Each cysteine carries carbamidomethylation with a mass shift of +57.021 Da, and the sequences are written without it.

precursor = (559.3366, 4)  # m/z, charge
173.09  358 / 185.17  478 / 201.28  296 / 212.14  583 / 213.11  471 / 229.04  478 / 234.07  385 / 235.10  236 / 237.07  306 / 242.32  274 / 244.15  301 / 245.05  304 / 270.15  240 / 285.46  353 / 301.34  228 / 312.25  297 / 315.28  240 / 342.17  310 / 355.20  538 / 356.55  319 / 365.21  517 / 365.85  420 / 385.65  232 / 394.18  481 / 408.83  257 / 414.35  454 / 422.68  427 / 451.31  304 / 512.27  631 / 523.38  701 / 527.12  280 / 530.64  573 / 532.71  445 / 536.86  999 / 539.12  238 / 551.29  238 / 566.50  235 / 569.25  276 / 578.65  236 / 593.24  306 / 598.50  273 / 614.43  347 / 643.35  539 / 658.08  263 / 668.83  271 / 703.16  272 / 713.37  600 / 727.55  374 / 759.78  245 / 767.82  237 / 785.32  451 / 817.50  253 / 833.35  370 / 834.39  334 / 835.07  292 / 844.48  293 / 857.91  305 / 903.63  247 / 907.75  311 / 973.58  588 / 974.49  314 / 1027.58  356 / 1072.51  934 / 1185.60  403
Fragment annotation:
1072.51: y9
512.27: y4-H2O
973.58: y8
643.35: y11 2+
355.20: b3
785.32: y14 2+
1185.60: y10
974.49: y8 isotope
593.24: y10 2+
844.48: y7
569.25: b5
242.32: b2
703.16: y19 3+
551.29: b5-H2O
Interpretation: QLLLTPNAVVIVEDAKVKQR (firm, 99%)
Elemental formula: C100H176N28O29
Precursor mass error: +0.7 ppm
Explained intensity: 25%
Source protein: Unconventional myosin-Ic (MYO1C, O00159)
Position in protein: 939-958
Neutral mass: 2233.317 Da
Stretches of unproven order: L4-T5, N7-V9, D14-R20

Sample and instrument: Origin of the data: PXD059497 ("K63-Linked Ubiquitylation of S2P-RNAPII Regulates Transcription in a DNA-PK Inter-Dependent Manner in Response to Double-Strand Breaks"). The sample comes from Homo sapiens. Conditions of this sample: strain: U2OS; material: cell lysate immunoprecipitate; treatment: neocarzinostatin; time: 2 h; antibody: S2P-RNAPII; extract: immunoprecipitation, on-bead digestion. The proteins had been digested by trypsin. Fragment spectra were generated by HCD and measured on Orbitrap Fusion Lumos. Fragment m/z values are accurate only to about 0.5.